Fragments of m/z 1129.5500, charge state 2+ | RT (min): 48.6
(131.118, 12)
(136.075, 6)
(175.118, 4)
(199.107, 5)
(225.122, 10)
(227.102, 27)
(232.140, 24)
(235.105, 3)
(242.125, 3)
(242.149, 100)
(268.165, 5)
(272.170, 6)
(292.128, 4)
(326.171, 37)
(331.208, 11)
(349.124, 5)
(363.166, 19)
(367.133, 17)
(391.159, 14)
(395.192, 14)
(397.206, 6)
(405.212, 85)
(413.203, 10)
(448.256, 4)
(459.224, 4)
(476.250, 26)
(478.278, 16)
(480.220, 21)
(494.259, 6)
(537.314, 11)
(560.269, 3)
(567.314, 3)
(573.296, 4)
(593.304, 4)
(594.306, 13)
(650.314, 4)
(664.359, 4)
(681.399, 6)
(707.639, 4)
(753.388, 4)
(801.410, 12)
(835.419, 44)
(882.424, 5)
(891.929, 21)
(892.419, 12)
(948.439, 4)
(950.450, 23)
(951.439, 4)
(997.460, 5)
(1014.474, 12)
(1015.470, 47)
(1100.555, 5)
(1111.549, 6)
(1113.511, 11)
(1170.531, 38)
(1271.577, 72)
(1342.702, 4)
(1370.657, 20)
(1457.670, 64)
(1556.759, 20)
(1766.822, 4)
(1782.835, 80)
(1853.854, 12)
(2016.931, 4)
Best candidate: IQYAPEVSVTGYDGNWFVGR
Estimated confidence: secure
Competing matches: none
Modifications: none
Monoisotopic mass: 2257.0804 Da
Mass error: +2.2 ppm
Intensity explained: 76%
Bonds covered: 17 of 19
Measured neutral mass: 2257.085 Da
Residues the ladder does not order: I1-Q2, G14-N15
Assigned peaks: 136.075 [immonium Y], 175.118 [y1], 199.107 [internal-PE-CO], 225.122 [b2-NH3], 227.102 [internal-PE], 232.140 [y2], 235.105 [internal-YA], 242.149 [b2], 292.128 [internal-QY], 326.171 [internal-PEV], 331.208 [y3], 363.166 [internal-QYA], 397.206 [internal-APEV], 405.212 [b3], 413.203 [internal-PEVS], 448.256 [a4], 459.224 [b4-NH3], 476.250 [b4], 478.278 [y4], 573.296 [b5], 664.359 [y5], 801.410 [b7], 835.419 [y7], 891.929 [y16++], 950.450 [y8], 1113.511 [y9], 1170.531 [y10], 1271.577 [y11], 1370.657 [y12], 1457.670 [y13], 1556.759 [y14], 1782.835 [y16], 1853.854 [y17], 2016.931 [y18]

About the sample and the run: In terms of species, the sample is from Homo sapiens. The data were collected using HCD fragmentation.